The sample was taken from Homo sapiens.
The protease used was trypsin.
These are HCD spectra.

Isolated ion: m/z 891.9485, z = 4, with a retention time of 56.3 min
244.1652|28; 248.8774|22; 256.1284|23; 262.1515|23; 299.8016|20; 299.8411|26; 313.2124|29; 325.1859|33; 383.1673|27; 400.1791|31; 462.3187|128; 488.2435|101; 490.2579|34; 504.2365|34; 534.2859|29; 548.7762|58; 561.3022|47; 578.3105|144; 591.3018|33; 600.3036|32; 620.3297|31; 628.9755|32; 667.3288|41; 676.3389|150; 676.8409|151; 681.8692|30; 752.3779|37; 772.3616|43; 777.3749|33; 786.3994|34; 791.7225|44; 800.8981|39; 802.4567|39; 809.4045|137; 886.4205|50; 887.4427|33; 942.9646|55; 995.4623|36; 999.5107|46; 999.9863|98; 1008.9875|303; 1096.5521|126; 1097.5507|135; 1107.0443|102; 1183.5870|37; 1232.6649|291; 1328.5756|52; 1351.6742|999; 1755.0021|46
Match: GITAAFKPTSQHYTNPTSNPVPASPINFHPESR as its M+1 isotope (confidence 90%)
Modified residues: none | Theoretical neutral mass: 3562.7593 Da | Bonds covered: 13 of 32 | Observed mass: 3563.765 Da (M+1 peak) | Order not shown by the fragments: G1-F6, K7-H12, Y13-T14, P16-N19, P20-V21, P22-A23, F28-H29, P30-E31, S32-R33
Peak identities: 244.1652 = a3, 256.1284 = int. PAS, 262.1515 = y2, 325.1859 = b4-H2O, 400.1791 = int. NPTS, 488.2435 = y4, 548.7762 = y9++, 561.3022 = b6, 620.3297 = b12++, 667.3288 = y12-H2O++, 676.3389 = y12++, 676.8409 = y12++ M+1, 752.3779 = b14++, 772.3616 = y6, 800.8981 = b15-NH3++, 809.4045 = b15++, 886.4205 = y7, 887.4427 = precursor-NH3++++, 942.9646 = b18-H2O++, 999.5107 = y8, 999.9863 = b19-H2O++, 1008.9875 = b19++, 1096.5521 = y9, 1097.5507 = y9 M+1, 1107.0443 = b21++, 1183.5870 = y10, 1351.6742 = y12